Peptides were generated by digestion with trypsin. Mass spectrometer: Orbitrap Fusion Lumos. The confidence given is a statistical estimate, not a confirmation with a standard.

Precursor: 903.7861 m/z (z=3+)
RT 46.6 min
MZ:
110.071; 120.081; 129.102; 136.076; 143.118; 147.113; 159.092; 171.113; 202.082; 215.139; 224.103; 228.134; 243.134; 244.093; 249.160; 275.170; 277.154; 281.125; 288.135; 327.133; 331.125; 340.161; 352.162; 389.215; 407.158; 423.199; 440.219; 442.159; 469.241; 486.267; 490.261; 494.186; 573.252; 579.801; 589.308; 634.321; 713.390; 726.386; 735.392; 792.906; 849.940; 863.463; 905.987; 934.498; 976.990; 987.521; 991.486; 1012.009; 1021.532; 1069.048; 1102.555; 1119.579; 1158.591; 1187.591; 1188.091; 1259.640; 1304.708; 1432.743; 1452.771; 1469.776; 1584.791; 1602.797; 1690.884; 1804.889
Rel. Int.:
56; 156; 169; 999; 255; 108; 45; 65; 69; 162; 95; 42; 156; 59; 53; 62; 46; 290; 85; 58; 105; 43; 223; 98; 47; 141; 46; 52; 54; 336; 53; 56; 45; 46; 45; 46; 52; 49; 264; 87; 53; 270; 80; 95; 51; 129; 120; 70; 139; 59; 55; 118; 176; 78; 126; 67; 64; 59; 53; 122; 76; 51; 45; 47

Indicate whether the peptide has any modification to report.
No, there is none to report.

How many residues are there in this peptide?
Residue count: 24.

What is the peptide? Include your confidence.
{"IESNEYYLIDPLTHSAPYLTNGAK": "99%"}

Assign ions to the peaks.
{"Imm-H": 110.07, "y1-H2O": 129.10, "Imm-Y": 136.08, "y1": 147.11, "int(SN)": 202.08, "a2": 215.14, "b2": 243.13, "int(NE)": 244.09, "int(YL-CO)": 249.16, "y3": 275.17, "int(YL)": 277.15, "int(YY)": 327.13, "int(ESN)": 331.13, "y4": 389.22, "int(NEY)": 407.16, "int(YYL)": 440.22, "y5": 490.26, "int(SNEY)": 494.19, "b5": 573.25, "y11++": 579.80, "y14-H2O++": 726.39, "y14++": 735.39, "y15++": 792.91, "y8": 863.46, "y17++": 905.99, "y9": 934.50, "y18++": 987.52, "y10": 1021.53, "y19++": 1069.05, "y11": 1158.59, "y12": 1259.64, "y14": 1469.78, "y15": 1584.79}

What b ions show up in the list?
b2 and b5.

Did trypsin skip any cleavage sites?
Zero.